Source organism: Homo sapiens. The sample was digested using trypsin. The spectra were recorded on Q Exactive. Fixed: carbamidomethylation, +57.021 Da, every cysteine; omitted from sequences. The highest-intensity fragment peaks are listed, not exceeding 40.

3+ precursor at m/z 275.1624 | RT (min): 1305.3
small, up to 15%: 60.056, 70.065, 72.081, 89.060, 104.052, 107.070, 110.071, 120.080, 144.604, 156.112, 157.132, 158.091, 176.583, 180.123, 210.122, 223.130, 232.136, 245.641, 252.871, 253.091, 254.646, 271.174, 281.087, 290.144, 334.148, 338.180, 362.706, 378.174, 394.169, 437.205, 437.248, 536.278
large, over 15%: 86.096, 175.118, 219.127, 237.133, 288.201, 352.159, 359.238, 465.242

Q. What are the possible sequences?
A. VHDLALR (prob. 99%)

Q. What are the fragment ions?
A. 175.118 y1 +R, 288.201 y2 +L, 144.604 y2(2+), 359.238 y3 +A, 180.123 y3(2+), 362.706 y6(2+) +HDL, 237.133 b2 +VH, 352.159 b3 +D, 176.583 b3(2+), 465.242 b4 +L, 536.278 b5 +A, 158.091 y1-17, 271.174 y2-17, 334.148 b3-18, 437.248 a4, 253.091 HD internal, 72.081 imm V, 86.096 imm L/I, 110.071 imm H

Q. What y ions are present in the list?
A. y1, y2, y3 and y6.

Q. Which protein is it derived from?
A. Putative RNA-binding protein Luc7-like 2 (LUC7L2, Q9Y383), residues 62 to 68.

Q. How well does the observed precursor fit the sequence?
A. The m/z should be 275.1643 in theory, so the error is -7.0 ppm.